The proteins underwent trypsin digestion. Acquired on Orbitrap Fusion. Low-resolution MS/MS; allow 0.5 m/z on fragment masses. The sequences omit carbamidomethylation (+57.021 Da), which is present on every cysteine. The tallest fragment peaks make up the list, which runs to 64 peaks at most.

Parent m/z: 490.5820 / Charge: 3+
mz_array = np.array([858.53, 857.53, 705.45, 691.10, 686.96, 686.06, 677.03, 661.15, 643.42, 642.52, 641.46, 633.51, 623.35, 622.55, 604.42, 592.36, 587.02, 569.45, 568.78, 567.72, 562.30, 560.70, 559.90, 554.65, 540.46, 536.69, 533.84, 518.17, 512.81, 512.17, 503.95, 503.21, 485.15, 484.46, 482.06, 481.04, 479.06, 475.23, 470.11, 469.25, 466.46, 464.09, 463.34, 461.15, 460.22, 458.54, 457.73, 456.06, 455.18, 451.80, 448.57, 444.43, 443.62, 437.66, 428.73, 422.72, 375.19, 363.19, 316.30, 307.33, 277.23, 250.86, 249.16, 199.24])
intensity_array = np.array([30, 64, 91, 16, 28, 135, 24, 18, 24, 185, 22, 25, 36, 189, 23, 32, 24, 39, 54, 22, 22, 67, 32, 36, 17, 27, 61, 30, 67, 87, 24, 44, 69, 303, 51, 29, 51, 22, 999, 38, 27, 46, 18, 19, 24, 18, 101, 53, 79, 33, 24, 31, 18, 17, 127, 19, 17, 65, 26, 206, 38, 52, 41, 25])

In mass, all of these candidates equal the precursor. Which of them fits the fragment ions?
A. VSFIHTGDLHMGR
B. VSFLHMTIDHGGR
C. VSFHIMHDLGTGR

VSFIHTGDLHMGR, option A. Matched b and y ion counts: 11 for A, 5 for B and 8 for C.

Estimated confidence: very high
Interpreted peaks:
  307.33 y5^2
  363.19 y3
  428.73 y11^3
  457.73 y12^3
  484.46 p-H2O^3
  512.17 y9^2
  568.78 y10^2
  642.52 y11^2
  686.06 y12^2
  857.53 b8
  858.53 b8+i